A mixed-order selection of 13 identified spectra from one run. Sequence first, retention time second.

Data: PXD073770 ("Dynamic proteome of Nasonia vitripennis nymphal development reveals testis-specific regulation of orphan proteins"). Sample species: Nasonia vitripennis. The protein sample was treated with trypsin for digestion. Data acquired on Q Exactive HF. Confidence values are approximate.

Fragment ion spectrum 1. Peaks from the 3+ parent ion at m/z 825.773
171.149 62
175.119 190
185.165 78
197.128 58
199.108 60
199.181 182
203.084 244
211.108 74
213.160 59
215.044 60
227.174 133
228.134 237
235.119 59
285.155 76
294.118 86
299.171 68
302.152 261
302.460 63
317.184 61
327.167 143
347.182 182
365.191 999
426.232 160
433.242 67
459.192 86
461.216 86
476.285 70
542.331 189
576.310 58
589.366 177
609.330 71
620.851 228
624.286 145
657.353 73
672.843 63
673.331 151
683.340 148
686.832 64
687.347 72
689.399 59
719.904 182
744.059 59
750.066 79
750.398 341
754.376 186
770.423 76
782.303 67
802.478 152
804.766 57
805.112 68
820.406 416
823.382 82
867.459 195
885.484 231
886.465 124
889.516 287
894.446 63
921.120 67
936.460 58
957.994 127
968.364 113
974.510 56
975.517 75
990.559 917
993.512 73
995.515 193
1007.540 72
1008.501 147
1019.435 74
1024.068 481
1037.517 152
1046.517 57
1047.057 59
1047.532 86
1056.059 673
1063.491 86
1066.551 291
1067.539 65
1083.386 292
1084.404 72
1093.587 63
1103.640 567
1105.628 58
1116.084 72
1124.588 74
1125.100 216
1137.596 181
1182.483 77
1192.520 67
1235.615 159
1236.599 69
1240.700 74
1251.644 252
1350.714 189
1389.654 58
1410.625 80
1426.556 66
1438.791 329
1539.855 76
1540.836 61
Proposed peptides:
1. VQHPVM(ox)DITPTHLTSNVISTLR	0.99
Peak assignments: 175.119 y1, 185.165 internal VI-CO, 197.128 internal PV, 199.108 internal TP, 211.108 b2-NH3, 213.160 internal VI, 228.134 b2, 235.119 internal HP, 347.182 b3-H2O, 365.191 b3, 459.192 internal PVM(ox)D, 476.285 y4, 589.366 y5, 620.851 y11++, 686.832 b12++, 719.904 y13++, 750.066 y20+++, 770.423 y14++, 802.478 y7, 823.382 b7, 889.516 y8, 894.446 b16++, 936.460 b8, 957.994 y17++, 990.559 y9, 1007.540 y18++, 1024.068 y19-CH4SO++, 1037.517 b9, 1047.057 y19-H2O++, 1047.532 y19-NH3++, 1056.059 y19++, 1103.640 y10, 1116.084 y20-NH3++, 1124.588 y20++, 1235.615 b11, 1240.700 y11, 1438.791 y13, 1539.855 y14
RT: 60.8 min

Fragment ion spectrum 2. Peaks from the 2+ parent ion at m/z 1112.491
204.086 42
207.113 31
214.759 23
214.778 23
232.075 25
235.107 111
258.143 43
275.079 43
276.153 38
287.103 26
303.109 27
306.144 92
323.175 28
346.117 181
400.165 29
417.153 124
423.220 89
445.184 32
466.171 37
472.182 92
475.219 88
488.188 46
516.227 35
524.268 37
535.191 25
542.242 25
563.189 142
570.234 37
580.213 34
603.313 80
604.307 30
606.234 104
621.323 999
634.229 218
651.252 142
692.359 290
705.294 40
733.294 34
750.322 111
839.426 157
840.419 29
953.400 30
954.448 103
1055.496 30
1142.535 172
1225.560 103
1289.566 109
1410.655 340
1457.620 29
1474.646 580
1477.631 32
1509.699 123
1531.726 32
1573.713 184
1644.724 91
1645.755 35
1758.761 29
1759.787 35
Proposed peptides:
1. YAAC(cam)NAVGQM(ox)STDFAPTFEK	0.99
Peak assignments: 207.113 a2, 232.075 internal AC(cam), 235.107 b2, 258.143 y2-H2O, 275.079 internal C(cam)N, 276.153 y2, 303.109 internal AAC(cam), 306.144 b3, 346.117 internal AC(cam)N, 417.153 internal AAC(cam)N, 423.220 y3, 445.184 internal C(cam)NAV, 466.171 b4, 475.219 internal PTFE, 524.268 y4, 563.189 b5-NH3, 580.213 b5, 603.313 y5-H2O, 621.323 y5, 634.229 b6-NH3, 651.252 b6, 692.359 y6, 733.294 b7-NH3, 750.322 b7, 839.426 y7, 954.448 y8, 1055.496 y9, 1142.535 y10, 1225.560 y11-CH4SO, 1289.566 y11, 1410.655 y13-CH4SO, 1457.620 y13-NH3, 1474.646 y13, 1573.713 y14
RT: 59.9 min

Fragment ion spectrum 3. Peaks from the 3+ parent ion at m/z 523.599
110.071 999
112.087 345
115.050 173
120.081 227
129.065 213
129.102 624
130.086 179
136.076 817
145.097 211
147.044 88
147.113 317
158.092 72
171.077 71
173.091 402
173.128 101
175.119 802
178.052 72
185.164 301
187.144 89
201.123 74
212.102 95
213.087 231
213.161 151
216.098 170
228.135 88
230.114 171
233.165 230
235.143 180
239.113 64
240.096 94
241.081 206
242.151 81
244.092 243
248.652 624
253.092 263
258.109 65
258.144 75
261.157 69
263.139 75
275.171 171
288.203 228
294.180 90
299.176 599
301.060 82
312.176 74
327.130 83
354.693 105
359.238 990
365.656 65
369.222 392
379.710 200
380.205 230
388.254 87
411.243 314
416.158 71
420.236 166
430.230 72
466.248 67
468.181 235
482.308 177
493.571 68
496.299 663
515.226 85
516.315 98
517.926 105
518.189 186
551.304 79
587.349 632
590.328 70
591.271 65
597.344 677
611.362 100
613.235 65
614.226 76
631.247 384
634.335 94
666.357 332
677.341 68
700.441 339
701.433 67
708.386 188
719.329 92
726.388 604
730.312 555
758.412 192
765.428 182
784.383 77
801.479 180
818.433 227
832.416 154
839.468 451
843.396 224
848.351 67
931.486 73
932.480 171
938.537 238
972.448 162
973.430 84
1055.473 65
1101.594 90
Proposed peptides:
1. TNDHYVIETHALR	0.99
Peak assignments: 110.071 imm(H), 112.087 imm(R-NH3), 136.076 imm(Y), 158.092 y1-NH3, 175.119 y1, 185.164 internal VI-CO, 213.161 internal VI, 216.098 b2, 235.143 internal YV-CO, 239.113 internal TH, 248.652 y4++, 253.092 internal DH, 263.139 internal YV, 288.203 y2, 299.176 y5++, 354.693 y6-H2O++, 359.238 y3, 365.656 b6++, 416.158 internal DHY, 420.236 y7++, 468.181 b4, 496.299 y4, 515.226 internal DHYV, 517.926 prec-NH3+++, 551.304 y9++, 597.344 y5, 613.235 b5-H2O, 614.226 b5-NH3, 631.247 b5, 677.341 y11++, 708.386 y6-H2O, 726.388 y6, 730.312 b6, 839.468 y7, 843.396 b7, 938.537 y8, 972.448 b8, 1055.473 b9-H2O, 1101.594 y9
RT: 29.7 min

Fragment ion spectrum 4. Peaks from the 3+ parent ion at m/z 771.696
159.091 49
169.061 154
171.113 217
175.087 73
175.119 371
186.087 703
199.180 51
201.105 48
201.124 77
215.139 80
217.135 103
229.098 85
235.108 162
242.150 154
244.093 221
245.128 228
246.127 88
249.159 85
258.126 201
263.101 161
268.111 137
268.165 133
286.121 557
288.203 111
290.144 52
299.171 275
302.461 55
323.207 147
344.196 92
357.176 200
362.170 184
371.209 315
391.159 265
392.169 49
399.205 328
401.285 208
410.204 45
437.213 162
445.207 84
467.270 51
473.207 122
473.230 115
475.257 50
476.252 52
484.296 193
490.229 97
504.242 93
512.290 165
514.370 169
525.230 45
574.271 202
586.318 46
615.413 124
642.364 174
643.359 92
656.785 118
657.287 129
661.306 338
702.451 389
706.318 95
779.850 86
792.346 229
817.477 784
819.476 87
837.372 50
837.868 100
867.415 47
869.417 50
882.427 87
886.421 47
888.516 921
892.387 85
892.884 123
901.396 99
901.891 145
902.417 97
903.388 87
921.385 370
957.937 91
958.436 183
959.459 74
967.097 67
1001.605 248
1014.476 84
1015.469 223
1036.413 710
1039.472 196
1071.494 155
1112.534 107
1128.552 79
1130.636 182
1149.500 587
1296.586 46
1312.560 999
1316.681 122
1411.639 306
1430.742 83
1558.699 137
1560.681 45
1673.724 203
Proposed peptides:
1. GPMLLQDFVYLDEMSHFDR	0.99
Peak assignments: 175.119 y1, 258.126 a3, 268.111 b3-H2O, 286.121 b3, 290.144 y2, 357.176 internal LQD, 362.170 internal DFV, 371.209 a4, 391.159 internal QDF, 399.205 b4, 410.204 internal FVY, 437.213 y3, 484.296 a5, 490.229 internal QDFV, 504.242 internal LQDF, 512.290 b5, 525.230 internal DFVY, 574.271 y4, 656.785 y10++, 657.287 y10++ iso1, 661.306 y5, 706.318 y11++, 779.850 y12++, 792.346 y6, 837.372 y13++, 837.868 y13++ iso1, 892.387 y14-H2O++, 892.884 y14-NH3++, 901.396 y14++, 901.891 y14++ iso1, 921.385 y7, 957.937 y15++, 958.436 y15++ iso1, 1014.476 y16++, 1036.413 y8, 1071.494 y17-NH3++, 1149.500 y9, 1312.560 y10, 1411.639 y11, 1558.699 y12, 1673.724 y13
Apparently also in the isolation window: GQLPFVELNGEEIADSTIILR, charge 3, m/z 772.08; its peaks: 186.087 b2, 288.203 y2, 299.171 b3, 401.285 y3, 514.370 y4, 642.364 b6, 702.451 y6, 817.477 y7, 888.516 y8, 1130.636 y10, 1430.742 y13
RT: 86.3 min

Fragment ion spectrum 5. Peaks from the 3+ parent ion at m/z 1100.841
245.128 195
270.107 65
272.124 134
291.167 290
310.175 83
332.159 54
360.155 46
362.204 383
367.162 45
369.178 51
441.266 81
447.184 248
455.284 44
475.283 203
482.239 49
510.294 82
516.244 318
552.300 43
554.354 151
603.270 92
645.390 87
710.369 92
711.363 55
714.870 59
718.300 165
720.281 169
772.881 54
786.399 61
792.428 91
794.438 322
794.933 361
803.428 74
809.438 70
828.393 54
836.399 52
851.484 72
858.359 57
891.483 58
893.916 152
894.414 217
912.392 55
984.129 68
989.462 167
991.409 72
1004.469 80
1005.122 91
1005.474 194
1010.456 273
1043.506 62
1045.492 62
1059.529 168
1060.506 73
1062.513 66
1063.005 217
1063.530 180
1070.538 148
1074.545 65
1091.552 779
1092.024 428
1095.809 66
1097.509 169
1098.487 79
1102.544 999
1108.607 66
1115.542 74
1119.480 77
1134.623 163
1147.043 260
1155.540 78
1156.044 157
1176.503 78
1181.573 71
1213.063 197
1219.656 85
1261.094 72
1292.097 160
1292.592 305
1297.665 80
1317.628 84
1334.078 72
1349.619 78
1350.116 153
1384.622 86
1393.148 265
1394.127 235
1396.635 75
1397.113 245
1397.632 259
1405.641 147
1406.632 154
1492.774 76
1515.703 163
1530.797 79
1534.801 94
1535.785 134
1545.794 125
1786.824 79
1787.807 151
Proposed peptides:
1. VGDPFSDGTDQGPQIDQDMYDKVM(ox)GLIASGK	0.99
Peak assignments: 270.107 internal GDP, 272.124 b3, 291.167 y3, 332.159 internal PFS, 360.155 internal DPF, 362.204 y4, 369.178 b4, 447.184 internal DPFS, 475.283 y5, 510.294 y10++, 516.244 b5, 603.270 b6, 645.390 y7, 714.870 y13++, 718.300 b7, 792.428 y8, 836.399 y15++, 858.359 b9-H2O, 891.483 y9, 893.916 y16++, 894.414 y16++ iso1, 991.409 b10, 1005.474 y18-H2O++, 1010.456 y28+++, 1063.005 y19++, 1119.480 b11, 1134.623 y11, 1147.043 y21-NH3++, 1155.540 y21++, 1156.044 y21++ iso1, 1176.503 b12, 1213.063 y22++, 1292.097 y24++, 1292.592 y24++ iso1, 1297.665 y12, 1349.619 y25++, 1350.116 y25++ iso1, 1384.622 y26-NH3++, 1393.148 y26++, 1786.824 y16
RT: 83.2 min

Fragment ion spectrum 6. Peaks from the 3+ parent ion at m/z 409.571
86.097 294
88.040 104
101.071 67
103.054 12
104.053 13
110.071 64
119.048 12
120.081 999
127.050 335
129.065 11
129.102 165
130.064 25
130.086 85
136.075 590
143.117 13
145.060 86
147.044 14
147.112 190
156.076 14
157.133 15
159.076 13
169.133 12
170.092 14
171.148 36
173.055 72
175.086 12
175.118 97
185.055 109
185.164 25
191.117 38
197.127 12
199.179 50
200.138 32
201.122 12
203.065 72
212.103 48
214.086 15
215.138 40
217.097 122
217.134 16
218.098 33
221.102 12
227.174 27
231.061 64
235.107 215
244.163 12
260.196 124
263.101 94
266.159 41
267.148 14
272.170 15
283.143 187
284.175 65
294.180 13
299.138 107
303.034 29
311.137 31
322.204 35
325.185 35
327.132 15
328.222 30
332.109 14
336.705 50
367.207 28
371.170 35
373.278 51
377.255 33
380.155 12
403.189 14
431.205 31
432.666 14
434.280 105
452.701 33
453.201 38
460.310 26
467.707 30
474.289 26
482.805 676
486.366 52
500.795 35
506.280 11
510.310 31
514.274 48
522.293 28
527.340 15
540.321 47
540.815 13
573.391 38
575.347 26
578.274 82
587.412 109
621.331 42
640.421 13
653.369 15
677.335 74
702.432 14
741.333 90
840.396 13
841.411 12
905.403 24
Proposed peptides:
1. FDPNLIVRPR	0.99
Peak assignments: 86.097 imm(L/I), 88.040 imm(D), 120.081 imm(F), 175.118 y1, 235.107 a2, 263.101 b2, 272.170 y2, 322.204 y8+++, 325.185 internal PNL, 377.255 y6++, 434.280 y7++, 474.289 y8-NH3++, 482.805 y8++, 510.310 y4-NH3, 527.340 y4, 540.321 y9++, 640.421 y5
RT: 50.5 min

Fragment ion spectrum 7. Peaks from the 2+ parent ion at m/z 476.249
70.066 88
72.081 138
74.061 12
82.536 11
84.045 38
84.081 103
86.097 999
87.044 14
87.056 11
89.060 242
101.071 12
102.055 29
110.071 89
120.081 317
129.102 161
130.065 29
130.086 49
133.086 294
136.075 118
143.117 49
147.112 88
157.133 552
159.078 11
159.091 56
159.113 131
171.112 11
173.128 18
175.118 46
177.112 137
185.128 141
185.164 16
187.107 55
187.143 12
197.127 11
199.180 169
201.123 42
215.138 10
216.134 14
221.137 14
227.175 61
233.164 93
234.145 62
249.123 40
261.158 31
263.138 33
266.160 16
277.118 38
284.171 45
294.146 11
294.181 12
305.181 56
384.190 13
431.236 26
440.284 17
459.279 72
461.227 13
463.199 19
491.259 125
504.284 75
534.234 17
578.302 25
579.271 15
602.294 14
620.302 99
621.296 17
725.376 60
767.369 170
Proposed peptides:
1. ALFEWASK	0.99
Peak assignments: 84.045 imm(E-H2O), 84.081 imm(K-NH3), 86.097 imm(L/I), 102.055 imm(E), 120.081 imm(F), 129.102 y1-H2O, 130.086 y1-NH3, 147.112 y1, 157.133 a2, 159.091 imm(W), 185.128 b2, 216.134 y2-H2O, 233.164 internal LF-CO, 234.145 y2, 249.123 internal FE-CO, 261.158 internal LF, 277.118 internal FE, 305.181 y3, 384.190 y6++, 463.199 internal FEW, 491.259 y4, 534.234 internal FEWA, 602.294 y5-H2O, 620.302 y5, 767.369 y6
RT: 64.2 min

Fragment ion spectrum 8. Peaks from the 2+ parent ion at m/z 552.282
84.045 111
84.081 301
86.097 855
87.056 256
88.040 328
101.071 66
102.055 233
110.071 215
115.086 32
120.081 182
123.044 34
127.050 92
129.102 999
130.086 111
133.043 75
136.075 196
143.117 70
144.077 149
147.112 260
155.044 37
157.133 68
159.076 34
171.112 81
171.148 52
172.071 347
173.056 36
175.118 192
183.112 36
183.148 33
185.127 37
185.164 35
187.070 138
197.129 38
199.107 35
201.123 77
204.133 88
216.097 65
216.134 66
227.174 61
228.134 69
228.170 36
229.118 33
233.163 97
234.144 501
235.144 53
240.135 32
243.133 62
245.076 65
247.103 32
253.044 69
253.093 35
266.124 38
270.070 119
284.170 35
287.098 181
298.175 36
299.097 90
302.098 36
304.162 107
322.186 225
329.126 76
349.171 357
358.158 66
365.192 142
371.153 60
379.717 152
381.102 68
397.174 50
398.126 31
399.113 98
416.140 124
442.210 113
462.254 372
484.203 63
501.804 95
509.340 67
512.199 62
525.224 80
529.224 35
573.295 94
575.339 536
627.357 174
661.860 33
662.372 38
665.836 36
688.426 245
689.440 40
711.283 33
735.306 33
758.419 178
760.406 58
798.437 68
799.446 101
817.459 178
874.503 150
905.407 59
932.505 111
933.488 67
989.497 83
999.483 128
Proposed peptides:
1. NGDEIIIDSK	0.99
Peak assignments: 84.045 imm(E-H2O), 84.081 imm(K-NH3), 86.097 imm(L/I), 87.056 a1, 88.040 imm(D), 102.055 imm(E), 129.102 y1-H2O, 130.086 y1-NH3, 144.077 a2, 147.112 y1, 155.044 b2-NH3, 172.071 b2, 173.056 internal GD, 201.123 internal ID-CO, 216.134 y2-H2O, 227.174 internal II, 229.118 internal ID, 234.144 y2, 243.133 internal EI, 245.076 internal DE, 270.070 b3-NH3, 287.098 b3, 302.098 internal GDE, 349.171 y3, 358.158 internal DEI, 398.126 b4-H2O, 399.113 b4-NH3, 416.140 b4, 462.254 y4, 512.199 b5-NH3, 529.224 b5, 575.339 y5, 688.426 y6, 799.446 y7-H2O, 817.459 y7
RT: 38.2 min

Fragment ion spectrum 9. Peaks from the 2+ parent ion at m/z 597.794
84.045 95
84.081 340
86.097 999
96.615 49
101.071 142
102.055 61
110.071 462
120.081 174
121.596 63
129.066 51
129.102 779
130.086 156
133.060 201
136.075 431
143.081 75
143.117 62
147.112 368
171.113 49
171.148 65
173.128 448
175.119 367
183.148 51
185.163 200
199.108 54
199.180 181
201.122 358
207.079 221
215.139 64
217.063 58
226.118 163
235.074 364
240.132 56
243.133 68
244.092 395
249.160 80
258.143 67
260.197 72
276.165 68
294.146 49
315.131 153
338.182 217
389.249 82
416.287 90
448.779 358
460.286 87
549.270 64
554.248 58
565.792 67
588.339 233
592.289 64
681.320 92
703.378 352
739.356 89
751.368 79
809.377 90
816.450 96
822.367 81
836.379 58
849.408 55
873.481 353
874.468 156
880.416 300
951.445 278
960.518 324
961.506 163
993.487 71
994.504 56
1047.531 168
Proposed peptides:
1. M(ox)SSGLDQALTR	0.99
Peak assignments: 84.045 imm(Q-NH3), 86.097 imm(L/I), 101.071 imm(Q), 175.119 y1, 207.079 a2, 217.063 b2-H2O, 235.074 b2, 240.132 internal SGL-H2O, 258.143 internal SGL, 276.165 y2, 389.249 y3, 460.286 y4, 565.792 prec-CH4SO++, 588.339 y5, 703.378 y6, 816.450 y7, 873.481 y8, 960.518 y9, 1047.531 y10
Apparently also in the isolation window: DQAAQLDDYR, charge 2, m/z 597.77; its peaks: 244.092 b2, 315.131 b3, 338.182 y2, 681.320 y5, 809.377 y6, 880.416 y7, 951.445 y8
RT: 35.9 min

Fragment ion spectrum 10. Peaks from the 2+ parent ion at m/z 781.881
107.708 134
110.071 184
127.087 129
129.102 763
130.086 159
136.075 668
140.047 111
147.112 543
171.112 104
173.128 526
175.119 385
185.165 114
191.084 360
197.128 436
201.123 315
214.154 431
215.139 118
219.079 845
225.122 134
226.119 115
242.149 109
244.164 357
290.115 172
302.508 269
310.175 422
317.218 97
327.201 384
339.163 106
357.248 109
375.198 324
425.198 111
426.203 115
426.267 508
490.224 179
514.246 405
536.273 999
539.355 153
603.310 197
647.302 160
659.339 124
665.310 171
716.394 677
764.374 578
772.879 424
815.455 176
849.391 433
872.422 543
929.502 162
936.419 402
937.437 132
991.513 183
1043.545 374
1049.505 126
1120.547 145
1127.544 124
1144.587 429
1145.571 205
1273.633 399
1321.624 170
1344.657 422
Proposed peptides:
1. M(ox)AAETNNVLLDAER	0.99
Peak assignments: 175.119 y1, 191.084 a2, 219.079 b2, 226.119 b3-CH4SO, 290.115 b3, 327.201 internal NVL, 375.198 y3, 490.224 y4, 603.310 y5, 716.394 y6, 772.879 prec-H2O++, 815.455 y7, 929.502 y8, 1043.545 y9, 1144.587 y10, 1273.633 y11, 1344.657 y12
RT: 47.7 min

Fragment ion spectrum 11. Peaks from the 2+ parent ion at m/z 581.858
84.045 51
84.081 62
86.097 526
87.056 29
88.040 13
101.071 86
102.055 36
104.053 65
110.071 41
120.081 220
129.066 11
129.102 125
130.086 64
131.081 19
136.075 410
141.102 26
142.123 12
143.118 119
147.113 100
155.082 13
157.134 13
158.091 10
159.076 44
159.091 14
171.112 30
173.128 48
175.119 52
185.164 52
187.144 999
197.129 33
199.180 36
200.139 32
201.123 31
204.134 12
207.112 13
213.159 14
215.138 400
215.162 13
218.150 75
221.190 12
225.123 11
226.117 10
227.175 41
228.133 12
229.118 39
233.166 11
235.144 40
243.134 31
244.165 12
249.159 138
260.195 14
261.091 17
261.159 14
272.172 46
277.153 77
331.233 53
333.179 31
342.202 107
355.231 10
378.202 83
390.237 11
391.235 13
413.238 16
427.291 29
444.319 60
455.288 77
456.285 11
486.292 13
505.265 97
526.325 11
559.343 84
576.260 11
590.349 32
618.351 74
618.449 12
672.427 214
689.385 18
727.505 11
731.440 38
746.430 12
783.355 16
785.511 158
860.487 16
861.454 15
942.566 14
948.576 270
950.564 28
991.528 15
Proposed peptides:
1. TLYLIDLIAK	0.99
Peak assignments: 84.081 imm(K-NH3), 86.097 imm(L/I), 88.040 imm(D), 129.102 y1-H2O, 130.086 y1-NH3, 136.075 imm(Y), 147.113 y1, 187.144 a2, 197.129 b2-H2O, 199.180 internal LI-CO, 200.139 y2-H2O, 201.123 y2-NH3, 215.138 b2, 218.150 y2, 227.175 internal LI, 229.118 internal ID, 249.159 internal LY-CO, 277.153 internal LY, 331.233 y3, 342.202 internal LID, 378.202 b3, 390.237 internal LYL, 413.238 internal DLIA, 427.291 y4-NH3, 444.319 y4, 455.288 internal LIDL, 505.265 internal YLID, 559.343 y5, 672.427 y6, 785.511 y7, 948.576 y8
RT: 84.9 min

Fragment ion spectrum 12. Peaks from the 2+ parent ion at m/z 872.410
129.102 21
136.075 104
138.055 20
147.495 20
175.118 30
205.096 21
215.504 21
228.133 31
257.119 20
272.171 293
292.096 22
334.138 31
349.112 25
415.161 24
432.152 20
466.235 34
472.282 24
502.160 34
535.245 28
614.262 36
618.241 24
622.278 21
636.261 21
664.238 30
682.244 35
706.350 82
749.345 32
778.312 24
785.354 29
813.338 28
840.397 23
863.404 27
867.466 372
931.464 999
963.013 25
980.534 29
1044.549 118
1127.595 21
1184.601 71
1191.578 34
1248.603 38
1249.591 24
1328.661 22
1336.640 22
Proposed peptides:
1. YSTGSGM(ox)IPQSM(ox)SIPR	0.99
Peak assignments: 136.075 imm(Y), 175.118 y1, 272.171 y2, 292.096 internal SGM(ox), 334.138 b3-H2O, 466.235 y8++, 472.282 y4, 636.261 b7-CH4SO, 682.244 b7-H2O, 706.350 y6, 749.345 b8-CH4SO, 813.338 b8, 840.397 prec-CH4SO++, 863.404 prec-H2O++, 867.466 y8-CH4SO, 931.464 y8, 1044.549 y9, 1184.601 y11-CH4SO, 1191.578 y10, 1248.603 y11, 1328.661 y13-CH4SO
RT: 40.4 min

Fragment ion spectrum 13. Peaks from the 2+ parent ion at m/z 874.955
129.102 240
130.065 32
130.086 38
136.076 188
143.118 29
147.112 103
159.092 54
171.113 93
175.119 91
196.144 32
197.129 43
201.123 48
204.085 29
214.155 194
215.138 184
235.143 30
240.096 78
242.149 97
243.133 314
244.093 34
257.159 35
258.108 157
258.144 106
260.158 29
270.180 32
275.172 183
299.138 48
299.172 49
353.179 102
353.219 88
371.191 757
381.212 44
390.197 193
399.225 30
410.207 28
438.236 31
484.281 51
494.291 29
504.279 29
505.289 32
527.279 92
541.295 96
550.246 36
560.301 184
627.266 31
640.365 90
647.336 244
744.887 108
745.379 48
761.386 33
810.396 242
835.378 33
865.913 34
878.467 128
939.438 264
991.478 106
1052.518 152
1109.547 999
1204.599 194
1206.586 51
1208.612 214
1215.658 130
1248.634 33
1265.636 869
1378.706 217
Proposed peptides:
1. IEQIGVGLEYSGIDQK	0.99
Peak assignments: 129.102 y1-H2O, 130.086 y1-NH3, 136.076 imm(Y), 143.118 internal IG-CO, 147.112 y1, 171.113 internal IG, 214.155 internal QI-CO, 215.138 a2, 240.096 internal EQ-H2O, 242.149 internal QI, 243.133 b2, 244.093 internal DQ, 257.159 y2-H2O, 258.108 internal EQ, 258.144 y2-NH3, 270.180 internal IGV, 275.172 y2, 299.172 internal QIG, 353.179 b3-H2O, 371.191 b3, 390.197 y3, 399.225 internal VGLE, 484.281 b4, 541.295 b5, 560.301 y5, 640.365 b6, 647.336 y6, 744.887 y14-H2O++, 745.379 y14-NH3++, 810.396 y7, 939.438 y8, 1052.518 y9, 1109.547 y10, 1208.612 y11, 1265.636 y12, 1378.706 y13
RT: 66.8 min